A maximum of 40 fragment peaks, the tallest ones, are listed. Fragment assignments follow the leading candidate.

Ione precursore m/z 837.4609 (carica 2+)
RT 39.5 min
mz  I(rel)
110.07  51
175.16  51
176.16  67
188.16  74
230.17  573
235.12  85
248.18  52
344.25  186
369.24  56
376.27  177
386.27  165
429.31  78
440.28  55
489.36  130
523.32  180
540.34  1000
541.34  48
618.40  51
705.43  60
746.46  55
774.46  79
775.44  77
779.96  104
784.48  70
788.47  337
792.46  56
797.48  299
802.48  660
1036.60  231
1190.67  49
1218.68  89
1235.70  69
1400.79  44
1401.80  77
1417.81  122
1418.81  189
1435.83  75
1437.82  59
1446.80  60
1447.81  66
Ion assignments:
y1	376.27
y2	489.36
y3	618.40
y4	705.43
y5	802.48
y7	1036.60
b1	386.27
y5-18	784.48
y9-98	1190.67
b2-17	440.28
b3-98	540.34
b5-98	774.46
a2	429.31
precursor-98(2+)	788.47
PH internal	235.12
Imm-H	110.07
tag ion	230.17
Suggested sequence: [TMT6plex]-RAT[Phospho]PHPSELK[TMT6plex], 0.99
Modifications: a TMT 6/10/11-plex tag on the N-terminus, phosphorylation on T3 and a TMT 6/10/11-plex tag on K10 | Formula: C65[13C]8H123N18[15N]2O22P | Calculated monoisotopic mass: 1672.9068 Da | Neutral mass: 1672.907 Da

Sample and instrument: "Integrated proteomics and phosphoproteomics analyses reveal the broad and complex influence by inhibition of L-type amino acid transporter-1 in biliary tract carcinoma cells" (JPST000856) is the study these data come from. The sample derives from Homo sapiens. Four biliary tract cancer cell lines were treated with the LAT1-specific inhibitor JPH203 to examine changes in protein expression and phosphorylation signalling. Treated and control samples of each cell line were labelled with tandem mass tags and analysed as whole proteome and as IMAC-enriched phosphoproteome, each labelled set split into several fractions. The sample was digested using trypsin. Recorded on Q Exactive.